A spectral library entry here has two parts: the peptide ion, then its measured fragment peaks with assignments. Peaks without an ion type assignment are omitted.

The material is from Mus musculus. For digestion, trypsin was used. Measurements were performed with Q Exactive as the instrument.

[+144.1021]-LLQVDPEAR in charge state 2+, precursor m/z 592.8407
145.109 53 intact tag
158.092 8 y1-NH3
175.119 45 y1
230.199 10 a1
246.156 51 y2
258.193 19 b1
371.279 8 b2
455.225 8 y4-NH3
472.251 100 y4
499.336 19 b3
713.433 20 b5
814.404 10 y7
927.490 19 y8
Confidence: 99%

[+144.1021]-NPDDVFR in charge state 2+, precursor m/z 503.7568
120.081 13 imm. F
145.108 40 intact tag
158.092 27 y1-NH3
175.119 100 y1
231.157 11 a1
259.152 28 b1
305.161 15 y2-NH3
328.114 19 internal PDD
421.256 47 y3
427.182 9 internal PDDV
536.283 41 y4
586.259 21 b4
651.310 11 y5
748.363 68 y6
Confidence: 99%

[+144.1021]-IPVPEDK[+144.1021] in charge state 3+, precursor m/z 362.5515
145.108 31 intact tag
199.108 9 internal PE-CO
227.103 4 internal PE
230.198 7 a1
258.193 27 b1
291.215 100 y1
316.672 3 y4 2+
406.242 22 y2
426.319 5 a3
454.315 22 b3
517.274 17 y3-H2O
535.284 16 y3
632.338 6 y4
Confidence: 98%